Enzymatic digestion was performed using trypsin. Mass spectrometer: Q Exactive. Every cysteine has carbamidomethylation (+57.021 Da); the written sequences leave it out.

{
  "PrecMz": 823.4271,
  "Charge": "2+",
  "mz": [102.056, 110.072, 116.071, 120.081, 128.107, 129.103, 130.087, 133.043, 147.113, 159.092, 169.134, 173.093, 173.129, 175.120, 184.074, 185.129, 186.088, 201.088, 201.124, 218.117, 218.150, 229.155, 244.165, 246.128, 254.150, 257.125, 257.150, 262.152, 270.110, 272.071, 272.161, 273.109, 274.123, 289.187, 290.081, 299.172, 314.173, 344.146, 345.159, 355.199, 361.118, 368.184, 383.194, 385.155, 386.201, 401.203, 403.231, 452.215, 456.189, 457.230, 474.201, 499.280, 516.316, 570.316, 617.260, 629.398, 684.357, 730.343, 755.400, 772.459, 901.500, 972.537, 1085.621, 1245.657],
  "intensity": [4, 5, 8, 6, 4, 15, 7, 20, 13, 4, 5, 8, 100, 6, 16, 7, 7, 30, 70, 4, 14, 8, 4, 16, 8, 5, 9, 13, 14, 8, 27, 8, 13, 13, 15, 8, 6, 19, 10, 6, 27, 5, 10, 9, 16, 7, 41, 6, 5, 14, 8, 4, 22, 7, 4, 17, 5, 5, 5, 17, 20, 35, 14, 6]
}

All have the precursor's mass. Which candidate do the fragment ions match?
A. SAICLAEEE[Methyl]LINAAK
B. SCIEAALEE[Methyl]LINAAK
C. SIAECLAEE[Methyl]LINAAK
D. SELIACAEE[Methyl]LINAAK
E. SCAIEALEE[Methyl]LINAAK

Option C: SIAECLAEE[Methyl]LINAAK. How many b and y ions does each candidate match? 9 for A, 9 for B, 14 for C, 9 for D and 9 for E.

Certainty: 0.85
Marked peaks: {"a2": 173.13, "b2": 201.12, "y4": 403.23, "y9": 972.54, "int(AE)": 201.09, "int(AEC)": 361.12, "b3": 272.16, "y5": 516.32, "immonium C(cam)": 133.04, "y8": 901.50, "int(AEE[Methyl])": 344.15, "y6": 629.40, "y7": 772.46, "int(CL-CO)": 246.13, "y4-NH3": 386.20, "y1-H2O": 129.10, "int(EC)": 290.08, "y10": 1085.62, "int(LAEE[Methyl])": 457.23, "y2": 218.15, "y3": 289.19, "y1": 147.11, "int(CL)": 274.12, "int(CLA)": 345.16, "b4-H2O": 383.19, "int(E[Methyl]L)": 257.15, "int(EC-H2O)": 272.07, "int(E[Methyl]L-CO)": 229.16, "b3-H2O": 254.15, "int(IAEC)": 474.20, "int(EE[Methyl])": 273.11, "int(AE-CO)": 173.09, "int(INA)": 299.17, "b4": 401.20, "y1-NH3": 130.09, "int(IA)": 185.13, "int(NA)": 186.09, "y11": 1245.66, "int(IAE)": 314.17, "int(NAA)": 257.13, "a3": 244.17, "immonium E": 102.06, "int(EE[Methyl]LI)": 499.28}